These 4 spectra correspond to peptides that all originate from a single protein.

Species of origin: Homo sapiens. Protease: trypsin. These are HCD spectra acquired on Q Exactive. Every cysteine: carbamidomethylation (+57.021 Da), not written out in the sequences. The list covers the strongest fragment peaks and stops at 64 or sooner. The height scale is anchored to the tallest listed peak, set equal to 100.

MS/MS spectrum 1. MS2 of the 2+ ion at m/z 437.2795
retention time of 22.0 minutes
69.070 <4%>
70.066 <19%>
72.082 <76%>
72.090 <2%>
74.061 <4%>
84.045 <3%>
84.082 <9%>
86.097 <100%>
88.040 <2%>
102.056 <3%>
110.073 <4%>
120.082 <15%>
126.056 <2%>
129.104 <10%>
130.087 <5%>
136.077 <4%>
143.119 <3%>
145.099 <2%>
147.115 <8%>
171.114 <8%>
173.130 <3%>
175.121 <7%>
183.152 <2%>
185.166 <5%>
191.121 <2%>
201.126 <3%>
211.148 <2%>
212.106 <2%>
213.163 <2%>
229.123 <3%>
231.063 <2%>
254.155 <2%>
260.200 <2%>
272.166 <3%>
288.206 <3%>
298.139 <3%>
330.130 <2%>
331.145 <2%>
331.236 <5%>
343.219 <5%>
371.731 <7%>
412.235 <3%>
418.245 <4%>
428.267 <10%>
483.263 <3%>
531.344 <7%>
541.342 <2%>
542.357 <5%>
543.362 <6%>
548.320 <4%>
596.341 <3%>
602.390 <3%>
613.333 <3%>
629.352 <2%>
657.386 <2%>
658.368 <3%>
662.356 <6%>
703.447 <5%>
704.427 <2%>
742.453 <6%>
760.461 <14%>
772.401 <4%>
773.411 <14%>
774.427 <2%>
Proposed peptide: IGTATVALK
Posterior probability: 99%
Identified fragments:
69.070 <4%> ?
70.066 <19%> ?
72.082 <76%> immonium V
72.090 <2%> ?
74.061 <4%> immonium T
84.045 <3%> ?
84.082 <9%> immonium K-NH3
86.097 <100%> immonium L/I
88.040 <2%> ?
102.056 <3%> ?
110.073 <4%> ?
120.082 <15%> ?
126.056 <2%> ?
129.104 <10%> y1-H2O
130.087 <5%> y1-NH3
136.077 <4%> ?
143.119 <3%> a2
145.099 <2%> ?
147.115 <8%> y1
171.114 <8%> b2
173.130 <3%> TV-CO internal
175.121 <7%> ?
183.152 <2%> ?
185.166 <5%> ?
191.121 <2%> ?
201.126 <3%> TV internal
211.148 <2%> ?
212.106 <2%> ?
213.163 <2%> ?
229.123 <3%> ?
231.063 <2%> ?
254.155 <2%> b3-H2O
260.200 <2%> y2
272.166 <3%> b3
288.206 <3%> ?
298.139 <3%> ?
330.130 <2%> ?
331.145 <2%> ?
331.236 <5%> y3
343.219 <5%> y7-H2O²⁺
371.731 <7%> y8-H2O²⁺
412.235 <3%> ?
418.245 <4%> ?
428.267 <10%> precursor-H2O²⁺
483.263 <3%> ?
531.344 <7%> y5
541.342 <2%> ?
542.357 <5%> ?
543.362 <6%> ?
548.320 <4%> ?
596.341 <3%> b7-H2O
602.390 <3%> y6
613.333 <3%> ?
629.352 <2%> ?
657.386 <2%> ?
658.368 <3%> ?
662.356 <6%> ?
703.447 <5%> y7
704.427 <2%> ?
742.453 <6%> y8-H2O
760.461 <14%> y8
772.401 <4%> ?
773.411 <14%> ?
774.427 <2%> ?

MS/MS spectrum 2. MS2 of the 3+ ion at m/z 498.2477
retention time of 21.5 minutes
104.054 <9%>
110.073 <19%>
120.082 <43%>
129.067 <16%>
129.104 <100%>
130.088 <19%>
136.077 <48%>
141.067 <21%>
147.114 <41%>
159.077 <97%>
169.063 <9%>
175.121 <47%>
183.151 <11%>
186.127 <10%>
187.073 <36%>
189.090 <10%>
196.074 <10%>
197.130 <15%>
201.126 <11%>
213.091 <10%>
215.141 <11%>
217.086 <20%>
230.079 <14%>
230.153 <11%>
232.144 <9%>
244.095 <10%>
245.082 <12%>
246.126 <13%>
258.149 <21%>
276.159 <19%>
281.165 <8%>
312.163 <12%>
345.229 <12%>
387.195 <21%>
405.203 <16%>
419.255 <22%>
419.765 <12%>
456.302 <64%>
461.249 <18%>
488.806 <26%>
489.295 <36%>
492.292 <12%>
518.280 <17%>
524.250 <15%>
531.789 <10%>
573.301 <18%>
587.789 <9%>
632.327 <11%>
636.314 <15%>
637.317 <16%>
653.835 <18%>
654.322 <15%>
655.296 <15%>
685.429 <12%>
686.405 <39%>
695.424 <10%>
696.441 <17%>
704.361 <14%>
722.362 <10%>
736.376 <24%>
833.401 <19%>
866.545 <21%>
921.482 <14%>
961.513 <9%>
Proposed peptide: DNDQVGKDEFLGR
Posterior probability: 99%
Identified fragments:
104.054 <9%> ?
110.073 <19%> ?
120.082 <43%> immonium F
129.067 <16%> ?
129.104 <100%> ?
130.088 <19%> ?
136.077 <48%> ?
141.067 <21%> ?
147.114 <41%> ?
159.077 <97%> ?
169.063 <9%> ?
175.121 <47%> y1
183.151 <11%> ?
186.127 <10%> ?
187.073 <36%> ?
189.090 <10%> ?
196.074 <10%> ?
197.130 <15%> ?
201.126 <11%> ?
213.091 <10%> ?
215.141 <11%> ?
217.086 <20%> ?
230.079 <14%> b2
230.153 <11%> ?
232.144 <9%> y2
244.095 <10%> ?
245.082 <12%> ?
246.126 <13%> ?
258.149 <21%> ?
276.159 <19%> ?
281.165 <8%> ?
312.163 <12%> ?
345.229 <12%> y3
387.195 <21%> ?
405.203 <16%> ?
419.255 <22%> ?
419.765 <12%> ?
456.302 <64%> ?
461.249 <18%> y8²⁺
488.806 <26%> ?
489.295 <36%> ?
492.292 <12%> y4
518.280 <17%> ?
524.250 <15%> ?
531.789 <10%> ?
573.301 <18%> ?
587.789 <9%> ?
632.327 <11%> y11²⁺
636.314 <15%> ?
637.317 <16%> ?
653.835 <18%> ?
654.322 <15%> ?
655.296 <15%> ?
685.429 <12%> ?
686.405 <39%> ?
695.424 <10%> ?
696.441 <17%> ?
704.361 <14%> ?
722.362 <10%> ?
736.376 <24%> y6
833.401 <19%> ?
866.545 <21%> ?
921.482 <14%> y8
961.513 <9%> ?

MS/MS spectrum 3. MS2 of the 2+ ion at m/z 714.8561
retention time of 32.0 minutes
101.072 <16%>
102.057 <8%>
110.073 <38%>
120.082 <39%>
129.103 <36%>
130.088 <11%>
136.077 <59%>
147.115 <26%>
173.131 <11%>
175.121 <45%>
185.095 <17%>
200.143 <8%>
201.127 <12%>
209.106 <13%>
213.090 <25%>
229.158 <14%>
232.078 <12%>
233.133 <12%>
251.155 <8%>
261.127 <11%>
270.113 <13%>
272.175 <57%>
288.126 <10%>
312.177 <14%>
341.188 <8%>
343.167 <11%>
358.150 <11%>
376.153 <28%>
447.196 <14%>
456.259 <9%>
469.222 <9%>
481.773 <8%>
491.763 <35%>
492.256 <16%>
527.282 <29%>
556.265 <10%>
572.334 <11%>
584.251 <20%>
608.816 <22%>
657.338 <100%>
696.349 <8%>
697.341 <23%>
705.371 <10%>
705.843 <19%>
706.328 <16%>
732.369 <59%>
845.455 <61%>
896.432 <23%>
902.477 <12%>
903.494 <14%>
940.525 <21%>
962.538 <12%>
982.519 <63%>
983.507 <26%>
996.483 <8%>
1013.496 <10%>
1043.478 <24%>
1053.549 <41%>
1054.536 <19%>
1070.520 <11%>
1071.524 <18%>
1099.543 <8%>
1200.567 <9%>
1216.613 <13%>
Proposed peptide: DPYAHICFLHR
Posterior probability: 99%
Identified fragments:
101.072 <16%> ?
102.057 <8%> ?
110.073 <38%> immonium H
120.082 <39%> immonium F
129.103 <36%> ?
130.088 <11%> ?
136.077 <59%> immonium Y
147.115 <26%> ?
173.131 <11%> ?
175.121 <45%> y1
185.095 <17%> a2
200.143 <8%> ?
201.127 <12%> ?
209.106 <13%> AH internal
213.090 <25%> b2
229.158 <14%> ?
232.078 <12%> ?
233.133 <12%> PY-CO internal
251.155 <8%> HI internal
261.127 <11%> PY internal
270.113 <13%> ?
272.175 <57%> ?
288.126 <10%> ?
312.177 <14%> y2
341.188 <8%> ?
343.167 <11%> ?
358.150 <11%> b3-H2O
376.153 <28%> b3
447.196 <14%> b4
456.259 <9%> ?
469.222 <9%> PYAH internal
481.773 <8%> ?
491.763 <35%> y7²⁺
492.256 <16%> ?
527.282 <29%> y8²⁺
556.265 <10%> ?
572.334 <11%> y4
584.251 <20%> b5
608.816 <22%> y9²⁺
657.338 <100%> y10²⁺
696.349 <8%> ?
697.341 <23%> b6
705.371 <10%> ?
705.843 <19%> precursor-H2O²⁺
706.328 <16%> precursor-NH3²⁺
732.369 <59%> y5
845.455 <61%> y6
896.432 <23%> ?
902.477 <12%> ?
903.494 <14%> ?
940.525 <21%> ?
962.538 <12%> ?
982.519 <63%> y7
983.507 <26%> ?
996.483 <8%> ?
1013.496 <10%> ?
1043.478 <24%> ?
1053.549 <41%> y8
1054.536 <19%> ?
1070.520 <11%> ?
1071.524 <18%> ?
1099.543 <8%> ?
1200.567 <9%> ?
1216.613 <13%> y9

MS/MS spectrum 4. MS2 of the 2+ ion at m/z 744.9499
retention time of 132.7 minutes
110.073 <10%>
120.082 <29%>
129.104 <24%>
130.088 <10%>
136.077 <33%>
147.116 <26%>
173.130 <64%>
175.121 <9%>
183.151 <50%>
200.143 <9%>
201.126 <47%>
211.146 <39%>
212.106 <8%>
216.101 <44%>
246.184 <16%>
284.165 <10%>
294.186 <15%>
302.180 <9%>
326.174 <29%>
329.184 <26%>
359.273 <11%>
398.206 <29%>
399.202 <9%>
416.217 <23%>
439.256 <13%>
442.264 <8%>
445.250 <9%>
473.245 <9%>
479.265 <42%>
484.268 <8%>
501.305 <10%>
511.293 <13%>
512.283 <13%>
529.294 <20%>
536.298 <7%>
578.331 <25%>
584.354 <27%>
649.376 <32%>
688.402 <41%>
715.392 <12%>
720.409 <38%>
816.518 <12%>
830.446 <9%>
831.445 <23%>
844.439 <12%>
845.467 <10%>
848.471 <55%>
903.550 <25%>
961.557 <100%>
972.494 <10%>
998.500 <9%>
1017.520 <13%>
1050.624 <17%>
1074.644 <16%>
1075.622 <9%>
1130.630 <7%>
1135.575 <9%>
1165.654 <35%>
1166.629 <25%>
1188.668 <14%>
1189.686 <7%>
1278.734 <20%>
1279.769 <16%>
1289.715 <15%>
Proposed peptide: IPLDFSSSLGIIVK
Posterior probability: 99%
Identified fragments:
110.073 <10%> ?
120.082 <29%> immonium F
129.104 <24%> y1-H2O
130.088 <10%> y1-NH3
136.077 <33%> ?
147.116 <26%> ?
173.130 <64%> ?
175.121 <9%> ?
183.151 <50%> a2
200.143 <9%> ?
201.126 <47%> ?
211.146 <39%> b2
212.106 <8%> ?
216.101 <44%> ?
246.184 <16%> y2
284.165 <10%> ?
294.186 <15%> ?
302.180 <9%> ?
326.174 <29%> PLD internal
329.184 <26%> ?
359.273 <11%> ?
398.206 <29%> ?
399.202 <9%> ?
416.217 <23%> ?
439.256 <13%> b4
442.264 <8%> ?
445.250 <9%> ?
473.245 <9%> PLDF internal
479.265 <42%> ?
484.268 <8%> ?
501.305 <10%> ?
511.293 <13%> ?
512.283 <13%> ?
529.294 <20%> ?
536.298 <7%> ?
578.331 <25%> ?
584.354 <27%> ?
649.376 <32%> ?
688.402 <41%> y13²⁺
715.392 <12%> ?
720.409 <38%> ?
816.518 <12%> y8
830.446 <9%> ?
831.445 <23%> ?
844.439 <12%> ?
845.467 <10%> ?
848.471 <55%> ?
903.550 <25%> y9
961.557 <100%> ?
972.494 <10%> ?
998.500 <9%> ?
1017.520 <13%> b10
1050.624 <17%> y10
1074.644 <16%> ?
1075.622 <9%> ?
1130.630 <7%> b11
1135.575 <9%> ?
1165.654 <35%> y11
1166.629 <25%> ?
1188.668 <14%> ?
1189.686 <7%> ?
1278.734 <20%> y12
1279.769 <16%> ?
1289.715 <15%> ?

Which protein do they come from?
Myoferlin (MYOF, Q9NZM1).